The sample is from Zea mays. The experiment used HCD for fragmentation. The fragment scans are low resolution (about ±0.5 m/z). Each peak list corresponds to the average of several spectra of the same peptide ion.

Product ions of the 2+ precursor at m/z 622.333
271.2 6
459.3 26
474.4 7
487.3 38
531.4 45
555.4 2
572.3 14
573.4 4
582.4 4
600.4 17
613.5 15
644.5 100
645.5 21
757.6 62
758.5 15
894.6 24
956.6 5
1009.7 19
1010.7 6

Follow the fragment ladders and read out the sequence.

A precursor at m/z 622.333 with charge 2+ means a neutral mass of 1242.651 Da.

y ions read from the C-terminal end; the starting point is water plus a proton (19.018):
y(n) 474.4: +455.4 = an open gap
y(n) 531.4: +57.0 = G
y(n) 644.5: +113.1 = L/I
y(n) 757.6: +113.1 = L/I
y(n) 894.6: +137.0 = H
y(n) 1009.7: +115.1 = D
From the final y ion to the whole peptide (MH+): 234.0 = an open gap

Here is the b series, read from the N-terminus and starting from a proton (1.007):
b(n) 487.3: +486.3 = an open gap
b(n) 600.4: +113.1 = L/I
b(n) 956.6: +356.2 = an open gap
What is left from the last b ion to MH+ less water: 269.0 = a gap that could be L/I + R

Across the two ladders, b 956.6 to the complement of y 474.4: 186.3 = W

That gives [234.0]DHLLGW[269.0]; these steps do not settle the rest. Read L as L or I.

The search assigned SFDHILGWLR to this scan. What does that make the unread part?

234.0 Da is SF, whose residues add up to 234.100.
269.0 Da is LR, whose residues add up to 269.185.
Calculated mass 1242.651 Da; observed 1242.651 Da.

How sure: 99%
Matched peaks: y5 at 644.5, y6 at 757.6, y4 at 531.4, b4 at 487.3, a4 at 459.3, y7 at 894.6, y5 isotope at 645.5, y8 at 1009.7, b5 at 600.4, prec-18^2+ at 613.5, y6 isotope at 758.5, a5 at 572.3, y3 at 474.4, y2-17 at 271.2, y8 isotope at 1010.7, b8 at 956.6, b5-18 at 582.4